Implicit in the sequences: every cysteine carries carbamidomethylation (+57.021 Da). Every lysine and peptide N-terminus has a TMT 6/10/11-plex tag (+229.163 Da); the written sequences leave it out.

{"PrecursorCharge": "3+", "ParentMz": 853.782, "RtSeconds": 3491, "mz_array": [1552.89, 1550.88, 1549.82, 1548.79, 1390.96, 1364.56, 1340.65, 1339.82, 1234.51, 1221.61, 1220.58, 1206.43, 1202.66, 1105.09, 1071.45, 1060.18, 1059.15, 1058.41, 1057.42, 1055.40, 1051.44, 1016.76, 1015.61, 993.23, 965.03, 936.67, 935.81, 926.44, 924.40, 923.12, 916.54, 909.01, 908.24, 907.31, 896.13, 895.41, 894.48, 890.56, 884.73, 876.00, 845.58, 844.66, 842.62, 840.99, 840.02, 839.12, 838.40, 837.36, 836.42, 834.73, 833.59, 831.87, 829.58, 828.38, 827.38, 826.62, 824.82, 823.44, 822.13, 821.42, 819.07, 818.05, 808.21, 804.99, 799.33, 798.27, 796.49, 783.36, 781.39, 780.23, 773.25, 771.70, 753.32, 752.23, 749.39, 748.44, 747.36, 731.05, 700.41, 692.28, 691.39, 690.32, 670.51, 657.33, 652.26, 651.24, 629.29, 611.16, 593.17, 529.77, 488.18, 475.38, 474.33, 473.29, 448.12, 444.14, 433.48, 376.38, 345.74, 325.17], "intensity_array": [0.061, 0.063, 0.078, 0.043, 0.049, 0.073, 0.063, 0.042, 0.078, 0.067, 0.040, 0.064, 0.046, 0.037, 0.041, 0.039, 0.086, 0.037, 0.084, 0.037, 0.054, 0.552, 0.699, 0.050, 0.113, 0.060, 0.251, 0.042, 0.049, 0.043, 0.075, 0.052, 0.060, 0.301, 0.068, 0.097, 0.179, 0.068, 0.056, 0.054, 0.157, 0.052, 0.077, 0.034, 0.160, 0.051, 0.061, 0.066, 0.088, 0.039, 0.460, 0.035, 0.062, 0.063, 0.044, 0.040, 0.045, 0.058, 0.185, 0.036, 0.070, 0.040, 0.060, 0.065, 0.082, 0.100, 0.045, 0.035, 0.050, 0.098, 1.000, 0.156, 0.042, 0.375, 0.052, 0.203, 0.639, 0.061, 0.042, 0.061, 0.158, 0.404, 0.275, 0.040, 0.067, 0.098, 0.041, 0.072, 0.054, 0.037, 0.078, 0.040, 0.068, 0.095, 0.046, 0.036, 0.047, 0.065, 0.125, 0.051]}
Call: QLSATEGVPQVYYFGPCGK [very high, 99%]
Explained intensity: 57%
Bonds covered: 10 of 18
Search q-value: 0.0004
Species: Homo sapiens
Order not shown by the fragments: Q1-A4, T5-G7, P9-V11, C17-G18
Peak labels:
773.25	y11++
1015.61	b8
747.36	y5
1016.76	b8 isotope
833.59	b13++
690.32	y4
752.23	b12++
907.31	b14++
670.51	b11++
935.81	b15++
748.44	y5 isotope
822.13	y12++
894.48	y6
691.39	y4 isotope
345.74	y4++
895.41	y6 isotope
1057.42	y7
916.54	b7
376.38	y1
593.17	y3
1339.82	b11
629.29	b4
1220.58	y8
1058.41	y7 isotope

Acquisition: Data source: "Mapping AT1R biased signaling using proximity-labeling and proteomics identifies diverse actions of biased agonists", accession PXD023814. The sample derives from Homo sapiens. Conditions of this sample: material: cells (streptavidin-enriched proximity-labeled proteins); genotype: doxycycline-inducible AT1R-APEX overexpression; extract: biotin-streptavidin enrichment; method: TMT multiplexed labeling, Orbitrap. For digestion, trypsin was used. Which fragmentation method? CID. Fragments were measured at unit resolution, so match them within 0.5 m/z.